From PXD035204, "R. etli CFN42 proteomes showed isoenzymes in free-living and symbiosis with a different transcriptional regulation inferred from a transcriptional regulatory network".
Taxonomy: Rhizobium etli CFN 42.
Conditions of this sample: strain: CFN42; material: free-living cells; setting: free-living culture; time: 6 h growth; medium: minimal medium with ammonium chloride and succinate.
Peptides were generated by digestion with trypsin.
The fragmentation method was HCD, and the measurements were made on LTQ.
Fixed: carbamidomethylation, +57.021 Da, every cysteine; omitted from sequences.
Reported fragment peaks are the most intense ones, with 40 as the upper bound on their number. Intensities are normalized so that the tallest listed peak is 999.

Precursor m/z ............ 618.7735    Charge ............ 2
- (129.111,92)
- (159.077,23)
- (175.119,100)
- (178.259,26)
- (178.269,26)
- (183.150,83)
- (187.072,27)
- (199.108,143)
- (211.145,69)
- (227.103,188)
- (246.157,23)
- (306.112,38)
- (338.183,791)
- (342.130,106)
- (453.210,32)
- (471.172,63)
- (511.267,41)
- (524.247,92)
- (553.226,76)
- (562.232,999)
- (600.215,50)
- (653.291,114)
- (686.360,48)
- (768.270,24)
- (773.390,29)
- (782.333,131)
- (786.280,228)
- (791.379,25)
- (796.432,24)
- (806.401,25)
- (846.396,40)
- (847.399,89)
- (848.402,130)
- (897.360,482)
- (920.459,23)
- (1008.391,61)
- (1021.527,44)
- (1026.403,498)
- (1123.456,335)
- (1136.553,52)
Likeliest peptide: IPEDEEADYR (almost certain)
Precursor error: +1.5 ppm
Intensity explained: 81%
Taxon: Rhizobium etli
Precursor neutral mass: 1235.532 Da
Order taken from the database: none
What each peak is:
- 159.08: internal AD-CO
- 175.12: y1
- 183.15: a2
- 187.07: internal AD
- 199.11: internal PE-CO
- 211.15: b2
- 227.10: internal PE
- 338.18: y2
- 342.13: internal PED
- 453.21: y3
- 471.17: internal PEDE
- 524.25: y4
- 553.23: y9-H2O 2+
- 562.23: y9 2+
- 600.22: internal PEDEE
- 653.29: y5
- 782.33: y6
- 897.36: y7
- 1008.39: y8-H2O
- 1026.40: y8
- 1123.46: y9